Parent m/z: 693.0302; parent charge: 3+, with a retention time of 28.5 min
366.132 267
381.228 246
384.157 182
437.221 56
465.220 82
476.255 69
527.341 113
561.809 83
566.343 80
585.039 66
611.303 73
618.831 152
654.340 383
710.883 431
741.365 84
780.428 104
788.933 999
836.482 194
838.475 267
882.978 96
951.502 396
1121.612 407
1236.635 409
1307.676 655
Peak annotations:
y3 +PHK 381.23
y5 +GK 566.34
y7 +K(+27.99)N 836.48
y8 +D 951.50
y8^2 476.26
y10 +GI 1121.61
y11 +D 1236.64
y11^2 618.83
y12 +A 1307.68
y12^2 654.34
y13^2 +I 710.88
y15^2 +GV 788.93
y16^2 +V 838.48
b4-H2O 384.16
Suggested sequence: EGQSVGVIADGIDK(+27.99)NGKPHK [0.80] or EGQSVGVIADGIDKNGK(+27.99)PHK [0.10]
Positional isomers that this scan does not fully resolve.
Measured neutral mass: 2076.069 Da

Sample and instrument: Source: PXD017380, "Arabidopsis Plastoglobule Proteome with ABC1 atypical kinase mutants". The origin of the sample is Arabidopsis thaliana. Experimental condition: strain: Col-0; time: 2.5 weeks growth; medium: soil, 16 hour photoperiod. The peptides result from digestion with trypsin. These spectra were measured on Q Exactive.